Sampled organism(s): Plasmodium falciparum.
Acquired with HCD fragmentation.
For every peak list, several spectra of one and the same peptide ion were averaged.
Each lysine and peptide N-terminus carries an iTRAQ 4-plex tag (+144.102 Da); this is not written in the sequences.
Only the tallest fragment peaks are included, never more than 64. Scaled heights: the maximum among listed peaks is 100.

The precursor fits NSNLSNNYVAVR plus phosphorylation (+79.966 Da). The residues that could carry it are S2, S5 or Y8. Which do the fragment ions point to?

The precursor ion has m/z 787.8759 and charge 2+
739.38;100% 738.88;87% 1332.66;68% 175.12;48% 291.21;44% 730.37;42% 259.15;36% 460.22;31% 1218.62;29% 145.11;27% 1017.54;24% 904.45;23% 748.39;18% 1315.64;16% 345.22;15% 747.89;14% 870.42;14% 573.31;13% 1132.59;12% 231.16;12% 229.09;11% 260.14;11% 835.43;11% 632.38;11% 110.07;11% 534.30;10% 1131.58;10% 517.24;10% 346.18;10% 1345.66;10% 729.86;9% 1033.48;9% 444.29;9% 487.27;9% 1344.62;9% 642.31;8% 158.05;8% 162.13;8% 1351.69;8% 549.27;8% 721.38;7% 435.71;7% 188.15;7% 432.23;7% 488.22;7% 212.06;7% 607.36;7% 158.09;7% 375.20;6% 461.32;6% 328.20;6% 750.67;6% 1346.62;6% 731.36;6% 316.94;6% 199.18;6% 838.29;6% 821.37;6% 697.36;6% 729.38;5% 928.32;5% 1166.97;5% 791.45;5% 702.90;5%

Take b2 at 346.18, b3 at 460.22 and b4 at 573.31: this evidence fits S5 and not S2. Putting the modification on S5 matches y5 at 607.36, y6 at 721.38 and y7 at 835.43; putting it on Y8 does not. S5 bears the modification, and the peptide is NSNLS[Phospho]NNYVAVR.

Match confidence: confident
Fragment assignments: 145.11 (intact tag) | 158.09 (y1-NH3) | 175.12 (y1) | 229.09 (internal-NN) | 231.16 (a1) | 259.15 (b1) | 328.20 (y3-NH3) | 345.22 (y3) | 346.18 (b2) | 432.23 (a3) | 444.29 (y4) | 460.22 (b3) | 549.27 (y9-H2O 2+) | 573.31 (b4) | 607.36 (y5) | 721.38 (y6) | 738.88 (precursor-H3PO4 2+) | 739.38 (precursor-H3PO4 2+ isotope) | 835.43 (y7) | 870.42 (b7-H3PO4) | 904.45 (y8-H3PO4) | 1017.54 (y9-H3PO4) | 1033.48 (b8-H3PO4) | 1131.58 (y10-H3PO4) | 1132.59 (y10-H3PO4 isotope) | 1218.62 (y11-H3PO4)